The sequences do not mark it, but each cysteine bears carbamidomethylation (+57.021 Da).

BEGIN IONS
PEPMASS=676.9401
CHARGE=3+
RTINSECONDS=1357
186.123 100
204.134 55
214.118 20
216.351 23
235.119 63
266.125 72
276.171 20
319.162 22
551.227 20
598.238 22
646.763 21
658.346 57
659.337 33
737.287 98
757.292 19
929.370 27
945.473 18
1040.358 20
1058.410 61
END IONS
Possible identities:
  GEFKCDPHEATCYDDGK (0.90)
Mods: only the fixed ones | Monoisotopic mass: 2027.7989 Da | Protein match: Fibronectin (FN1, P02751) | Protein positions: 2375-2391 | Species: Homo sapiens | Observed mass: 2027.798 Da
Annotated peaks: y2-H2O 186.12, y2 204.13, internal-PH 235.12, internal-FK 276.17, y3 319.16, internal-FKCD 551.23, y10++ 598.24, y11++ 646.76, b6 737.29, y8 929.37, y9 1058.41

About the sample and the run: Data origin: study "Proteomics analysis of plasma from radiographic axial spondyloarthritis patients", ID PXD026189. Species sampled: Homo sapiens. The sample: material: depleted plasma; treatment: adalimumab; clinical group: axial spondyloarthritis, responder. Proteins were digested with trypsin. Analysis was carried out on Q Exactive HF.